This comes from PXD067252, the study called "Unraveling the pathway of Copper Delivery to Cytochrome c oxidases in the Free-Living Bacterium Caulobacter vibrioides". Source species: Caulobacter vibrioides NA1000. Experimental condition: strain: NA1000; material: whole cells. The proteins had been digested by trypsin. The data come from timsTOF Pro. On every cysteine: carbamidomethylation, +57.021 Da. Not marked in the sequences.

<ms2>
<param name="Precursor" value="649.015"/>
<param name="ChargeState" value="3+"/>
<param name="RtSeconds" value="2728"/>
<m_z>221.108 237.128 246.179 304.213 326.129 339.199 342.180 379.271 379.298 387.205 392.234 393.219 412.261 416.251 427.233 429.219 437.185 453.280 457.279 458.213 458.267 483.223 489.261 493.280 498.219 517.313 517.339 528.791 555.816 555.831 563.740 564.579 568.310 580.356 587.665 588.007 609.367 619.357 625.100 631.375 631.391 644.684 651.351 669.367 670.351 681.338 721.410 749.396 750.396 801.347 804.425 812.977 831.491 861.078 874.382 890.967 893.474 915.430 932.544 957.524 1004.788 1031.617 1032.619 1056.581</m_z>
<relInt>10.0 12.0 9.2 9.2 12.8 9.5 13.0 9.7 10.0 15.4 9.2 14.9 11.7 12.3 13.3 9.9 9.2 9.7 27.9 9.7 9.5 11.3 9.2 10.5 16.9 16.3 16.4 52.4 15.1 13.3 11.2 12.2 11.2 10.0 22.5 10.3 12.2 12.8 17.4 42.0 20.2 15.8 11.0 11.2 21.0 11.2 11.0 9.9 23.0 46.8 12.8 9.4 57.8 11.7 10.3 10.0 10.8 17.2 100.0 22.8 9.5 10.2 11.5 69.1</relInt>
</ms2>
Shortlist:
1. GPMTVEDALVTSINTVAVK 90%
Modified residues: none
Molecular formula: C84H145N21O29S
Cleavages seen: 7 of 18
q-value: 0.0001
Protein: Multimodular transpeptidase-transglycosylase PbpC (pbpC, A0A0H3CES2)
Residues: 481-499
Species: Caulobacter vibrioides
Neutral mass: 1944.023 Da
Ion assignments: 932.544 (y9), 831.491 (y8), 801.347 (b8), 631.375 (y6), 517.339 (y5), 416.251 (y8++), 1032.619 (y10 13C), 721.410 (y14-H2O++), 1031.617 (y10), 429.219 (internal-PMTV), 458.267 (y9-NH3++), 246.179 (y2)